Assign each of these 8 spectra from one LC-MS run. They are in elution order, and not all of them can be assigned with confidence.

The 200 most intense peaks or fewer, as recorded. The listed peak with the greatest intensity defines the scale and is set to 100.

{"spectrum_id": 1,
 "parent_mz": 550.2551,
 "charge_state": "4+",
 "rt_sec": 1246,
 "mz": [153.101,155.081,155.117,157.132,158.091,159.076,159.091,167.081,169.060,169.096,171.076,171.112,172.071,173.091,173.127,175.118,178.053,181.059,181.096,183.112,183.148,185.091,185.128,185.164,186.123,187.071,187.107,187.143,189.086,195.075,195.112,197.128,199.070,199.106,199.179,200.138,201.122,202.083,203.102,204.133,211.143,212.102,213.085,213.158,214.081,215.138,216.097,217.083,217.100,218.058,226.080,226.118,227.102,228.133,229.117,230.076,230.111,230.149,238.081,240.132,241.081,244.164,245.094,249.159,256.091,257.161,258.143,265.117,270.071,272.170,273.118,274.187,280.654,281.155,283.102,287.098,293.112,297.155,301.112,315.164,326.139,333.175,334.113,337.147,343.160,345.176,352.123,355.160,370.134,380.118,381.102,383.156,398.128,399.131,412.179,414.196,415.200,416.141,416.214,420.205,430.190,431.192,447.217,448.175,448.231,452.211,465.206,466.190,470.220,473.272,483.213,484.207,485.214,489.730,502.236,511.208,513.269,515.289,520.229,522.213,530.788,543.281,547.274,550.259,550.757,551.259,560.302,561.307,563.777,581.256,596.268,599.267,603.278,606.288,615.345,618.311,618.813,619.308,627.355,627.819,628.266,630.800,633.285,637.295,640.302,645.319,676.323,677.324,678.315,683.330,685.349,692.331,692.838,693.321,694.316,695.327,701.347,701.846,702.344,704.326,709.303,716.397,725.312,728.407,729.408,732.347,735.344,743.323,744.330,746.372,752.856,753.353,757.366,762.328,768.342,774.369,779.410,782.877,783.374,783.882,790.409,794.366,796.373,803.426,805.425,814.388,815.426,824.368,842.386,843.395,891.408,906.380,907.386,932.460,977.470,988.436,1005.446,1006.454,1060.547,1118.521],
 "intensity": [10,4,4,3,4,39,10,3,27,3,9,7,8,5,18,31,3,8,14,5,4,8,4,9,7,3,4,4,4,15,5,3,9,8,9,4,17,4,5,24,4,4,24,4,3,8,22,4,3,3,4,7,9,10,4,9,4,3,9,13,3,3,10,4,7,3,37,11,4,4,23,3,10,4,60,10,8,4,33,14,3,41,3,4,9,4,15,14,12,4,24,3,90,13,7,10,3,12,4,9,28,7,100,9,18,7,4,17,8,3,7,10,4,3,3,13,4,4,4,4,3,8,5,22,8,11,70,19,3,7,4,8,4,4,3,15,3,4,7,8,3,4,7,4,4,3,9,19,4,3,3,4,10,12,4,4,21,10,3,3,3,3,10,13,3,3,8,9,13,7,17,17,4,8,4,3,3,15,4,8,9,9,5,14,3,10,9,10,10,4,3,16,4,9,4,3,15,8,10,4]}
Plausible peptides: {"KESAPYNKGDDTPTSWSGEK isolated at M+1": 0.35, "KESAPYN(deam)KGDDTPTSWSGEK": 0.10}
Precursor neutral mass: 2196.991 Da (M+1 peak)
Peak identities under the best match:
159.091 Imm-W
173.091 b3++
230.149 a2
240.132 b2-H2O
258.143 b2
315.164 y3-H2O
333.175 y3
345.176 b3
416.214 b4
420.205 y4
502.236 b14+++
513.269 b5
603.278 b11++
606.288 y5
676.323 b6
677.324 b6 iso1
693.321 y6
695.327 y13-H2O++
704.326 y13++
744.330 b14-NH3++
752.856 b14++
753.353 b14++ iso1
794.366 y7
796.373 b15++
891.408 y8

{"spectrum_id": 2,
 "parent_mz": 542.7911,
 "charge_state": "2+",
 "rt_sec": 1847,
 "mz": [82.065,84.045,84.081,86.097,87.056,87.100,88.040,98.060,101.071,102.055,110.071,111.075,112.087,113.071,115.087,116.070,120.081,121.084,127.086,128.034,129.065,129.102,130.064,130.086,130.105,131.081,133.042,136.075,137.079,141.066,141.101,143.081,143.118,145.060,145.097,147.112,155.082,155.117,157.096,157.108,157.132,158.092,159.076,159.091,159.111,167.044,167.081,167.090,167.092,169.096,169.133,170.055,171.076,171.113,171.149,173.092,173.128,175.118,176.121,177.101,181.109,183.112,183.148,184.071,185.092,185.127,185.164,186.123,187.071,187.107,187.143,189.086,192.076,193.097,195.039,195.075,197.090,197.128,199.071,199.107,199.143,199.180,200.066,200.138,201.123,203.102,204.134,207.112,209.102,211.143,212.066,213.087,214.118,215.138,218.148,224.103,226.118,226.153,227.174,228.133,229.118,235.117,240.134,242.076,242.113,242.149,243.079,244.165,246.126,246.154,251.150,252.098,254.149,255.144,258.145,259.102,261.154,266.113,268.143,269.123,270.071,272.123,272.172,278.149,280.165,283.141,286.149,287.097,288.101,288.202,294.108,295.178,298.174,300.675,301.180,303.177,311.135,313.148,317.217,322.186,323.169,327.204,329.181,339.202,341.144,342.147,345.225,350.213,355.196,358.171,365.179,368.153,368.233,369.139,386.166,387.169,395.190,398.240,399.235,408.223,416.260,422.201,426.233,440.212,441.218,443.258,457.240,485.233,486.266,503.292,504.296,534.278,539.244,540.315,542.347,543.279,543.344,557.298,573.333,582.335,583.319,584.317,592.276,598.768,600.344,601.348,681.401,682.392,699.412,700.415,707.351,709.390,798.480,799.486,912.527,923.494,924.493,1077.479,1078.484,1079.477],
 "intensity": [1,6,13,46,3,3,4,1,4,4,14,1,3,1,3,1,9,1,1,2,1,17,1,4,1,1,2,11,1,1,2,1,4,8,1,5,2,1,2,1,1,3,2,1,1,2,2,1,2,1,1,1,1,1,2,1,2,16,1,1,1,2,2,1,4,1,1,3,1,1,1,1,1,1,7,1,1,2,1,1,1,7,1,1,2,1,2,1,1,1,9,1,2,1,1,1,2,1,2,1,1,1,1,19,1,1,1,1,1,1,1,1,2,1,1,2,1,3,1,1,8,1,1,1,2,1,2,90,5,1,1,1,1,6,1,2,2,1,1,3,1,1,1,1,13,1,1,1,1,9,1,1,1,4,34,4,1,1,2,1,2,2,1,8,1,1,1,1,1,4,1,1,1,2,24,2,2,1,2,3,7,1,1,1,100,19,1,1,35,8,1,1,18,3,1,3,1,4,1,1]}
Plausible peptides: {"(cam)-DNVVPSLGAR": 0.45, "D(cam)NVVPSLGAR": 0.25}
Precursor neutral mass: 1083.568 Da
Peak identities under the best match:
86.097 Imm-L/I
87.056 Imm-N
87.100 Imm-L/I iso1
88.040 Imm-D
101.071 GA-CO internal
112.087 Imm-R-NH3
129.065 GA internal
143.118 LG-CO internal
145.060 a1
157.096 PS-CO internal
157.108 y1-H2O
158.092 y1-NH3
167.081 PS-H2O internal
169.133 VP-CO internal
171.113 LG internal
171.149 VV-CO internal
173.128 SL-CO internal
175.118 y1
176.121 y1 iso1
183.112 SL-H2O internal
185.092 PS internal
186.123 NV-CO internal
197.128 VP internal
199.143 VV internal
201.123 SL internal
214.118 NV internal
240.134 SLG-H2O internal
242.149 LGA internal
246.154 y2
258.145 SLG internal
259.102 a2
270.071 b2-NH3
280.165 PSL-H2O internal
286.149 y3-NH3
287.097 b2
288.101 b2 iso1
298.174 PSL internal
300.675 y6++
301.180 y6++ iso1
303.177 y3
329.181 SLGA internal
350.213 y7++
355.196 PSLG internal
358.171 a3
368.153 b3-H2O
369.139 b3-NH3
386.166 b3
387.169 b3 iso1
399.235 y4-NH3
416.260 y4
426.233 PSLGA internal
457.240 a4
485.233 b4
486.266 y5-NH3
503.292 y5
504.296 y5 iso1
534.278 precursor-NH3++
582.335 y6-H2O
583.319 y6-NH3
600.344 y6
601.348 y6 iso1
681.401 y7-H2O
682.392 y7-NH3
699.412 y7
700.415 y7 iso1
798.480 y8
799.486 y8 iso1
912.527 y9

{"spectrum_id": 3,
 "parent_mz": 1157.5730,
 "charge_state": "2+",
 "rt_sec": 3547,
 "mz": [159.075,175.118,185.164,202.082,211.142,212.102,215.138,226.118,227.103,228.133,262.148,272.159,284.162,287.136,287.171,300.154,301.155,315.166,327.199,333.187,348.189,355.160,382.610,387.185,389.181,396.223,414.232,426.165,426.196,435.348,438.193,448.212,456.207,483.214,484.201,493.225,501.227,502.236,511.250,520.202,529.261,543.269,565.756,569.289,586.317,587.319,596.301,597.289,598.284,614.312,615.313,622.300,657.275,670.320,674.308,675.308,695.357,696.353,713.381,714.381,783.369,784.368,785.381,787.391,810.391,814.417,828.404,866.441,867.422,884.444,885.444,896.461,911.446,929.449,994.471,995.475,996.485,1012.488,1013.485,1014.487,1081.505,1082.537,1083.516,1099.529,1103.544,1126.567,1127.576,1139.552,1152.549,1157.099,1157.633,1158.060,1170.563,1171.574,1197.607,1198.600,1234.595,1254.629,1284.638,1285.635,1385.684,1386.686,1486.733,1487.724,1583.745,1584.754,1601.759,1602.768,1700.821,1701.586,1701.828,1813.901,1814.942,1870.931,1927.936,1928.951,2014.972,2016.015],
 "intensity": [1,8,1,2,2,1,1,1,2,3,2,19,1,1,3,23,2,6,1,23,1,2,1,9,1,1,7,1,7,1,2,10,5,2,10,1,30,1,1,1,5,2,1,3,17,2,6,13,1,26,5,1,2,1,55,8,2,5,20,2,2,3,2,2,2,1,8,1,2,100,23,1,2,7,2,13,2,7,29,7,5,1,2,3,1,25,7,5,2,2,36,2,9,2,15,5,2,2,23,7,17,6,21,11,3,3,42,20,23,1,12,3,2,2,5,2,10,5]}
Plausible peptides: {"LE(cam)SGGLVDTTSALEPLPEDASR": 0.60, "(cam)-LESGGLVDTTSALEPLPEDASR": 0.10}
Precursor neutral mass: 2313.131 Da
Peak identities under the best match:
159.075 SA internal
175.118 y1
202.082 SGG internal
211.142 PL internal
227.103 EP internal
228.133 GGL internal
262.148 y2
272.159 a2
300.154 b2
301.155 b2 iso1
315.166 SGGL internal
327.199 GGLV internal
333.187 y3
387.185 b3
426.196 b4-H2O
448.212 y4
483.214 b5-H2O
501.227 b5
586.317 a6
587.319 a6 iso1
596.301 b6-H2O
614.312 b6
615.313 b6 iso1
657.275 y6-NH3
674.308 y6
675.308 y6 iso1
713.381 b7
714.381 b7 iso1
787.391 y7
810.391 b8-H2O
828.404 b8
867.422 y8-NH3
884.444 y8
885.444 y8 iso1
911.446 b9-H2O
929.449 b9
995.475 y9-H2O
996.485 y9-H2O iso1
1012.488 b10-H2O
1013.485 y9
1014.487 y9 iso1
1099.529 b11-H2O
1126.567 y10
1127.576 y10 iso1
1170.563 b12-H2O
1171.574 b12-H2O iso1
1197.607 y11
1198.600 y11 iso1
1284.638 y12
1285.635 y12 iso1
1385.684 y13
1386.686 y13 iso1
1486.733 y14
1487.724 y14 iso1
1583.745 y15-H2O
1584.754 y15-H2O iso1
1601.759 y15
1602.768 y15 iso1
1700.821 y16
1701.828 y16 iso1
1813.901 y17
1870.931 y18
1927.936 y19
1928.951 y19 iso1
2014.972 y20

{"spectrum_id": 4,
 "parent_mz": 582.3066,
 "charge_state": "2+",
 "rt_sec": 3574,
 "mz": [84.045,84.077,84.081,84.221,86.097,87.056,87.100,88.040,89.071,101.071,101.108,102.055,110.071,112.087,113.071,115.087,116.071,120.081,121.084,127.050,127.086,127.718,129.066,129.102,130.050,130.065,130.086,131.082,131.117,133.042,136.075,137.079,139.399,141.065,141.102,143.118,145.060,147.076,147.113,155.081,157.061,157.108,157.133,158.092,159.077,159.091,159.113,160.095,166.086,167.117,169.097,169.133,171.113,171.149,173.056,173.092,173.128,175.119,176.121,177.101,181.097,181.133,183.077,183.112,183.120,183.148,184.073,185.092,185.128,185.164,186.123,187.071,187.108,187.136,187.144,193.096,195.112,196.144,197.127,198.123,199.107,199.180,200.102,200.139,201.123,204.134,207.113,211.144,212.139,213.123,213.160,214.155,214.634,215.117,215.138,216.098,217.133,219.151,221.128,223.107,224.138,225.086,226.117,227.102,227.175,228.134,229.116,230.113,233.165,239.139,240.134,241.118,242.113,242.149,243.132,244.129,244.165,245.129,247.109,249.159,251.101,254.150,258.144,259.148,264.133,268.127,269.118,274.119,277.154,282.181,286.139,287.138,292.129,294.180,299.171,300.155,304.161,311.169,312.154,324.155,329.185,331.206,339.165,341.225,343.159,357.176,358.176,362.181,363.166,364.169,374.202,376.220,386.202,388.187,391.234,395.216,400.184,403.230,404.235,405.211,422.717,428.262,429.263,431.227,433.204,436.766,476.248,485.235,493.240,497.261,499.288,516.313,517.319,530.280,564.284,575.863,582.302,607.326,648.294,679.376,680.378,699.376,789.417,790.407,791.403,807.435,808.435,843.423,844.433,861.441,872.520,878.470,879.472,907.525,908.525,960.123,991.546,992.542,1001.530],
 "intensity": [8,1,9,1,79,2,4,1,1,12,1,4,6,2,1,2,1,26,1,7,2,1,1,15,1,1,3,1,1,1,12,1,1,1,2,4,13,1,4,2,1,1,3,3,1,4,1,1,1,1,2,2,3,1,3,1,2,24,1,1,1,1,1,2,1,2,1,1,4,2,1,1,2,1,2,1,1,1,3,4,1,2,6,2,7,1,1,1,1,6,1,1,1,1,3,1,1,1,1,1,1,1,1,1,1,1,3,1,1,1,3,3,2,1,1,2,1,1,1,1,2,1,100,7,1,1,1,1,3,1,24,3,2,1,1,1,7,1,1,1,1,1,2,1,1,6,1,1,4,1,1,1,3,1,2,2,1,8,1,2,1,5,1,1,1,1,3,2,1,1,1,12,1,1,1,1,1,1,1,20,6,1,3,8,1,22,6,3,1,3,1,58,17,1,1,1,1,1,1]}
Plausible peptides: {"(cam)-DLAQYLVER": 0.60, "D(cam)LAQYLVER": 0.30}
Taxon: Phaeodactylum tricornutum | Precursor neutral mass: 1162.599 Da
Peak identities under the best match:
84.045 Imm-E-H2O
86.097 Imm-L/I
87.100 Imm-L/I iso1
88.040 Imm-D
101.071 Imm-Q
102.055 Imm-E
112.087 Imm-R-NH3
136.075 Imm-Y
137.079 Imm-Y iso1
145.060 a1
157.108 y1-H2O
157.133 LA-CO internal
158.092 y1-NH3
173.056 b1
175.119 y1
176.121 y1 iso1
185.128 LA internal
185.164 LV-CO internal
200.102 AQ internal
201.123 VE-CO internal
213.160 LV internal
229.116 VE internal
249.159 YL-CO internal
258.144 a2
259.148 a2 iso1
264.133 QY-CO internal
268.127 b2-H2O
277.154 YL internal
286.139 b2
287.138 y2-NH3
292.129 QY internal
304.161 y2
329.185 a3
339.165 b3-H2O
357.176 b3
358.176 b3 iso1
363.166 AQY internal
364.169 AQY internal iso1
376.220 YLV internal
386.202 y3-NH3
395.216 y6-H2O++
403.230 y3
404.235 y3 iso1
405.211 QYL internal
431.227 y7-NH3++
476.248 LAQY internal
485.235 b4
499.288 y4-NH3
516.313 y4
517.319 y4 iso1
582.302 precursor++
648.294 b5
679.376 y5
680.378 y5 iso1
789.417 y6-H2O
790.407 y6-NH3
807.435 y6
808.435 y6 iso1
843.423 b7-NH3
844.433 b7-NH3 iso1
861.441 y7-NH3
878.470 y7
879.472 y7 iso1
991.546 y8
992.542 y8 iso1

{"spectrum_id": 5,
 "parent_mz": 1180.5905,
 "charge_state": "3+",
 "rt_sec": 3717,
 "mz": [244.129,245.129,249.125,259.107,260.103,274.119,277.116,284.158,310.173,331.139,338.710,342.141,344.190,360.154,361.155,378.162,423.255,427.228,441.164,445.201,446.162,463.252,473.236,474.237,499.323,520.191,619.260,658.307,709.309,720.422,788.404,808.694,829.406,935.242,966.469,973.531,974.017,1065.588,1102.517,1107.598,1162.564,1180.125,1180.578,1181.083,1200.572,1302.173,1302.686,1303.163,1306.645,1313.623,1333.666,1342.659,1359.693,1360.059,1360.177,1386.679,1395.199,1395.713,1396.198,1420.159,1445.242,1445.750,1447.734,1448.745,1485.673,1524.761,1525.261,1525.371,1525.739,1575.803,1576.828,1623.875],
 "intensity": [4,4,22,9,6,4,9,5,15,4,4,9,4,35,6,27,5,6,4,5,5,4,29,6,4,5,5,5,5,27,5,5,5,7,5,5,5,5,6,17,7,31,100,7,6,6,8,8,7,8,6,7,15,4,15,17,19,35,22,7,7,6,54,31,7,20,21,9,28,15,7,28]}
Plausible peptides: {"EFTIC(cam)VADSGDVDAIKELKPQDATTNPSLIYK isolated at M+1": 0.90}
Explained intensity: 49% | Bonds covered: 14 of 31 | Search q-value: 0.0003 | Taxon: Phaeodactylum tricornutum | Precursor neutral mass: 3538.750 Da (M+1 peak) | Stretches of unproven order: E1-F2, C5-V6, S9-D13, A14-I15, K16-L18, P20-D22, A23-N26, P27-L29, Y31-K32
Peak identities:
249.125 a2
259.107 b2-H2O
260.103 C(cam)V internal
274.119 IC(cam) internal
277.116 b2
310.173 y2
331.139 C(cam)VA internal
360.154 b3-H2O
361.155 b3-H2O iso1
378.162 b3
423.255 y3
473.236 b4-H2O
474.237 TIC(cam)V internal
499.323 KELK internal
720.422 y6
788.404 y14++
973.531 y17++
1065.588 y19++
1107.598 y10
1302.173 y24++
1333.666 y12-NH3
1359.693 y25++
1386.679 y26-NH3++
1395.199 y26++
1447.734 y13
1448.745 y13 iso1
1524.761 y28++
1525.261 y28++ iso1
1575.803 y14

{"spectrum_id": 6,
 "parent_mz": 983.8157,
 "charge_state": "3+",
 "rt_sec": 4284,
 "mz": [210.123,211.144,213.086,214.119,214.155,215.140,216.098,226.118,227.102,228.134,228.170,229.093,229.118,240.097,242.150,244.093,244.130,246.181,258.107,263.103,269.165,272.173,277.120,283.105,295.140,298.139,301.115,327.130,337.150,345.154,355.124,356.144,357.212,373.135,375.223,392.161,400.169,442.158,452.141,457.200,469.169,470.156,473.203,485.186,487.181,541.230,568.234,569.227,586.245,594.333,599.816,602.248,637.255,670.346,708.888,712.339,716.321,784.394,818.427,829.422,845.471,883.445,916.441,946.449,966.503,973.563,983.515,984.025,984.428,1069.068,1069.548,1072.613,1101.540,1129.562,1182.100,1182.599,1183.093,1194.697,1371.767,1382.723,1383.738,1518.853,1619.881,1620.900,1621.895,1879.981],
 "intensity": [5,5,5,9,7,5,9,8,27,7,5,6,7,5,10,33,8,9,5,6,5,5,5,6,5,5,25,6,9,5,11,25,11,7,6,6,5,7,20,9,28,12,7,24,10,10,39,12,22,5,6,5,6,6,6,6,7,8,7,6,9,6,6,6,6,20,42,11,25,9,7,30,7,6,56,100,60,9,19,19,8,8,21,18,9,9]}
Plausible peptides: {"EGGENVPEEESTATFEAVVKLEEVEVK isolated at M+1": 0.99}
Explained intensity: 56% | Bonds covered: 13 of 26 | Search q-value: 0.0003 | Taxon: Phaeodactylum tricornutum | Precursor neutral mass: 2948.425 Da (M+1 peak) | Stretches of unproven order: E1-G3, P7-E8, E9-A13, E16-V18, L21-V24, V26-K27
Peak identities:
216.098 a3
228.170 y2-H2O
244.093 b3
246.181 y2
283.105 GEN-H2O internal
301.115 GEN internal
355.124 b4-H2O
356.144 PEE internal
357.212 y3-H2O
373.135 b4
375.223 y3
469.169 b5-H2O
470.156 b5-NH3
485.186 PEEE internal
487.181 b5
568.234 b6-H2O
569.227 b6-NH3
586.245 b6
845.471 y7
973.563 y8
1069.068 y19++
1072.613 y9
1182.100 y21++
1182.599 y21++ iso1
1183.093 y21++ iso2
1371.767 y12
1518.853 y13
1619.881 y14

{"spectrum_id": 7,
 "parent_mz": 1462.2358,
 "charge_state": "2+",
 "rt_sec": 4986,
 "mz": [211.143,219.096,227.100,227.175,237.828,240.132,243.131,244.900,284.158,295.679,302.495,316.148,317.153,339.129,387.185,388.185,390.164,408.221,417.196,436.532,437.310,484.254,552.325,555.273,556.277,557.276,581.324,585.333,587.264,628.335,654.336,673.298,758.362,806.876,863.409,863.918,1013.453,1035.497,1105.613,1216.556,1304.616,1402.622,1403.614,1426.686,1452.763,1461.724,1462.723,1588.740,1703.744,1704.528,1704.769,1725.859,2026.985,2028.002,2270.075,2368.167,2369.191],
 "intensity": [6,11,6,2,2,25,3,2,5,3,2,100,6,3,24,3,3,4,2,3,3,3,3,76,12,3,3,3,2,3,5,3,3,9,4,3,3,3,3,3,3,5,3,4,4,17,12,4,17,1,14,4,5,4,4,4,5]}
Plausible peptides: {"TSLPEYGSSIYDKFDPIILEVPAAPAE isolated at M+1": 0.90}
Explained intensity: 70% | Bonds covered: 8 of 26 | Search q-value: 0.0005 | Taxon: Phaeodactylum tricornutum | Precursor neutral mass: 2922.457 Da (M+1 peak) | Stretches of unproven order: T1-I10, Y11-F14, D15-I18, L19-E20, P22-A23, A26-E27
Peak identities:
211.143 LP internal
219.096 y2
227.100 PE internal
227.175 II internal
240.132 PAA internal
243.131 LE internal
284.158 b3-H2O
316.148 y3
317.153 y3 iso1
387.185 y4
388.185 y4 iso1
390.164 PEY internal
408.221 PAAPA internal
437.310 PIIL internal
555.273 y6
556.277 y6 iso1
557.276 y6 iso2
654.336 y7
1035.497 b10
1461.724 precursor++
1588.740 b14
2026.985 b18
2028.002 b18 iso1
2368.167 b21

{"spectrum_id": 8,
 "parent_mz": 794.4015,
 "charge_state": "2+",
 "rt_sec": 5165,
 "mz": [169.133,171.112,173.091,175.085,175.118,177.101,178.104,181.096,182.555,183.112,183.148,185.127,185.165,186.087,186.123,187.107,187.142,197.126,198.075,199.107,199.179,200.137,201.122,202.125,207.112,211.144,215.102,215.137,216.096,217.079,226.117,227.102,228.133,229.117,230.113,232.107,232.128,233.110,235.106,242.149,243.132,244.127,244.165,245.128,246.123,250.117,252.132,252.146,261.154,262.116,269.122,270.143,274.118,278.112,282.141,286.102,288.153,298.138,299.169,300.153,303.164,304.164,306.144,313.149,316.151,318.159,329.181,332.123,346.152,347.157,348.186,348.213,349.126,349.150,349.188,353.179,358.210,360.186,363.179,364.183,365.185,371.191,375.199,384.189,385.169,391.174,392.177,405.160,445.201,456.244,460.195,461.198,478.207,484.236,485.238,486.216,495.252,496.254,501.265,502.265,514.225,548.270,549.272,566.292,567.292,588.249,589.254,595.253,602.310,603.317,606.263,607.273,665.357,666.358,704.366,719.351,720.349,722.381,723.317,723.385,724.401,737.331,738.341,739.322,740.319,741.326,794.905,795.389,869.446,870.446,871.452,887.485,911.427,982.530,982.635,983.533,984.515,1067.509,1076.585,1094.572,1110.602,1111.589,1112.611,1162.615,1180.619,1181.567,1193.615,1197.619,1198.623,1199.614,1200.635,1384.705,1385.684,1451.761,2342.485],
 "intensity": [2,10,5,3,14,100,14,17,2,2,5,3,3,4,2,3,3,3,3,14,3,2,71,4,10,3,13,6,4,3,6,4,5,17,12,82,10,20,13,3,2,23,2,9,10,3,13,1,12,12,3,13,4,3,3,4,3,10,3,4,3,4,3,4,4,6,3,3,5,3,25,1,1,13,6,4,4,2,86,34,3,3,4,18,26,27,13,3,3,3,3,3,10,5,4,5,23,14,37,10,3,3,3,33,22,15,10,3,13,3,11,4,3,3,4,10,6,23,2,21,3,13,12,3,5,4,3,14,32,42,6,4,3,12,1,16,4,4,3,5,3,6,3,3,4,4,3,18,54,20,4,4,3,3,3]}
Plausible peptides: {"(cam)-FWSQIFGVAFSNK": 0.75}
Precursor neutral mass: 1586.788 Da
Peak identities:
177.101 a1
178.104 a1 iso1
228.133 GVA internal
244.127 y2-NH3
245.128 y2-NH3 iso1
261.154 y2
304.164 FGV internal
306.144 AFS internal
329.181 SQI internal
348.186 y3
349.150 FSN internal
353.179 y7-NH3++
363.179 a2
364.183 a2 iso1
365.185 a2 iso2
375.199 FGVA internal
391.174 b2
392.177 b2 iso1
460.195 b3-H2O
478.207 b3
495.252 y4
496.254 y4 iso1
566.292 y5
567.292 y5 iso1
588.249 b4-H2O
589.254 b4-H2O iso1
606.263 b4
665.357 y6
704.366 y7-H2O
719.351 b5
720.349 b5 iso1
722.381 y7
723.385 y7 iso1
869.446 y8
982.530 y9
1197.619 y11

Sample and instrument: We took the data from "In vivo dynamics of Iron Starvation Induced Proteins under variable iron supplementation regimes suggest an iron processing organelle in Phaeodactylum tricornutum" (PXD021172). Derived from Phaeodactylum tricornutum. Peptides were produced with trypsin as the protease. The data come from Q Exactive Plus.